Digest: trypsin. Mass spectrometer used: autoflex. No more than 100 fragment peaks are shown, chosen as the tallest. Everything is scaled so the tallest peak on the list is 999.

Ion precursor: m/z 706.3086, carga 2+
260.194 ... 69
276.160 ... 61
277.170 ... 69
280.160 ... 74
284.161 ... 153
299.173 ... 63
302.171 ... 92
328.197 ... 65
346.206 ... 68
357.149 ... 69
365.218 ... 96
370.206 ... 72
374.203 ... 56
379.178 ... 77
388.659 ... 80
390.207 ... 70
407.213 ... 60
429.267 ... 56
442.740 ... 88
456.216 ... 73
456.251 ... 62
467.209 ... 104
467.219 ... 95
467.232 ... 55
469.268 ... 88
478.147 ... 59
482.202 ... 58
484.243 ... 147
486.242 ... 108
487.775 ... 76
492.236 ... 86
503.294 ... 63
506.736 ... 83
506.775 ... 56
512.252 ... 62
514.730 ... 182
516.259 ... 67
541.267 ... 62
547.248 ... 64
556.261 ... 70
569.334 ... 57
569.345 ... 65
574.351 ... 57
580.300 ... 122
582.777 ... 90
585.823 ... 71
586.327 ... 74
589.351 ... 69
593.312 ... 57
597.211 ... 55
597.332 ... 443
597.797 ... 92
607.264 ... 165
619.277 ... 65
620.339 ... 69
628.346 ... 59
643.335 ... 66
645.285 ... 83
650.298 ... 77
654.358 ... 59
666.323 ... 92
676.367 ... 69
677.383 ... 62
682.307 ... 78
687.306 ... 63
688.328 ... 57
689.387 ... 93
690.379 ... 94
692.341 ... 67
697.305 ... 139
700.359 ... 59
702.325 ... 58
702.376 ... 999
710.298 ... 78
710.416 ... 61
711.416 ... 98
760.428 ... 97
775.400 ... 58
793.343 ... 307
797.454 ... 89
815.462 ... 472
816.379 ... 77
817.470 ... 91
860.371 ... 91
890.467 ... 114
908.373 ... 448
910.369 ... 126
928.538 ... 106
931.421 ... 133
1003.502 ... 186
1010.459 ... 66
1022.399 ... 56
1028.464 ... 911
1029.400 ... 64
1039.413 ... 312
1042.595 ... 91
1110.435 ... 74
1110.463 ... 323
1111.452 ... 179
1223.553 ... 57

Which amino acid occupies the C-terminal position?
Arginine, R.

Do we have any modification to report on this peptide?
None.

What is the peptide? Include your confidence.
- STLAMDWDSETR | 99%

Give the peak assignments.
284.161 b3-H2O, 302.171 b3, 388.659 y6-NH3++, 486.242 b5-H2O, 492.236 y4, 607.264 y5, 619.277 b6, 697.305 precursor-H2O++, 793.343 y6, 908.373 y7, 1022.399 y8-NH3, 1039.413 y8, 1110.463 y9, 1223.553 y10
Looks chimeric with: GALQNIIPASTGAAK (2+, m/z 706.40): 346.206 y4, 370.206 b4, 597.332 b6, 702.376 y8, 710.416 b7, 815.462 y9, 928.538 y10